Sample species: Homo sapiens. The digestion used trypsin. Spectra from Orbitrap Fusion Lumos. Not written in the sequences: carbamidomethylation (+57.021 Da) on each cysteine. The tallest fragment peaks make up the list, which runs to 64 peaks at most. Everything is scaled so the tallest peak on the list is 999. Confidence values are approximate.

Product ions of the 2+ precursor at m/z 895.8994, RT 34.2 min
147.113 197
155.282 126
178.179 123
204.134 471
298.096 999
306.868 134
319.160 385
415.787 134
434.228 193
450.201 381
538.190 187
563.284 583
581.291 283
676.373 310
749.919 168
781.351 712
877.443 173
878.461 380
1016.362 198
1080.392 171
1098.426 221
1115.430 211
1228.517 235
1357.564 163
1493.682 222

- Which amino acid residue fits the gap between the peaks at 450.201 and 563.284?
  With a residue mass of 113.084, leucine or isoleucine (L/I) matches the gap of 113.083.

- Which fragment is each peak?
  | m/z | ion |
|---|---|
| 147.113 | y1 |
| 204.134 | y2 |
| 319.160 | y3 |
| 450.201 | y4 |
| 563.284 | y5 |
| 676.373 | y6 |
| 298.096 | b2 |
| 1016.362 | b9 |
| 1115.430 | b10 |
| 1228.517 | b11 |

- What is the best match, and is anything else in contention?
  CHTCQNGGTVILMDGK
P(correct): 99%